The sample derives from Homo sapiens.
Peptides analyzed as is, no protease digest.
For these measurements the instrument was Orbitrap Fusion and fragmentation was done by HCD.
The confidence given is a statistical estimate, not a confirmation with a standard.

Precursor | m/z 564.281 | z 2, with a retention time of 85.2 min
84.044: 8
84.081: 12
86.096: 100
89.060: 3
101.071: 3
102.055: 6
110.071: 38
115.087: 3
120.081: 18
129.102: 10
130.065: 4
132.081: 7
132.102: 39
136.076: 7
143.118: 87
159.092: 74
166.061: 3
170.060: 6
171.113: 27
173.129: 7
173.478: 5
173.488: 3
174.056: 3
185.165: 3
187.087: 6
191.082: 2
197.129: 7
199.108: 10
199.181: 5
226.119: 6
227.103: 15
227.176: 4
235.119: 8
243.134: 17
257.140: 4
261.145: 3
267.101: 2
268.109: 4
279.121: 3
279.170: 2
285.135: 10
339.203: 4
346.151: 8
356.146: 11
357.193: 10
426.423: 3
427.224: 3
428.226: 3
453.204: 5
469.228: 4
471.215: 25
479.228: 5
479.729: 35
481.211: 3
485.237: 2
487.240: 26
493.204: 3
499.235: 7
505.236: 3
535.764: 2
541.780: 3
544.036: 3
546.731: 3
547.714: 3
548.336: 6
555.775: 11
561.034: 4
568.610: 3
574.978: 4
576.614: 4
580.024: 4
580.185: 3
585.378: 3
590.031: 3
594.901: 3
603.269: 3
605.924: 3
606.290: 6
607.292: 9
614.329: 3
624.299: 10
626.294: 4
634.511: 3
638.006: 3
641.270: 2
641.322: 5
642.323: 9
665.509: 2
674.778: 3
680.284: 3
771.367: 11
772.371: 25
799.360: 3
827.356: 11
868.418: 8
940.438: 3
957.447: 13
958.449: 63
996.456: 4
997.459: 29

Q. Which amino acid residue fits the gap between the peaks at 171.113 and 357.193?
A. The observed gap, 186.080, agrees with the residue mass of tryptophan (W), 186.079.

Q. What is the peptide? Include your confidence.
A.
- GLWFHPEEL (0.99)

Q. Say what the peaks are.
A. immonium L/I at 86.096; a_2 at 143.118; immonium W at 159.092; y_1 at 132.102; immonium H at 110.071; b_2 at 171.113; y_4 at 487.240; internal-WFH at 471.215; immonium F at 120.081; y_2-H2O at 243.134; internal-PE at 227.103; y_7 at 957.447; internal-PEE at 356.146; y_6 at 771.367; y_5 at 624.299; internal-FH at 285.135; b_3 at 357.193; internal-PE-CO at 199.108; immonium E-H2O at 84.044; internal-HP at 235.119; y_5-H2O at 606.290; immonium E at 102.055; y_7++ at 479.228; b_5 at 641.322; y_4-H2O at 469.228; internal-FH-CO at 257.140; b_8 at 996.456; internal-HPEE at 493.204; y_2 at 261.145; y_8++ at 535.764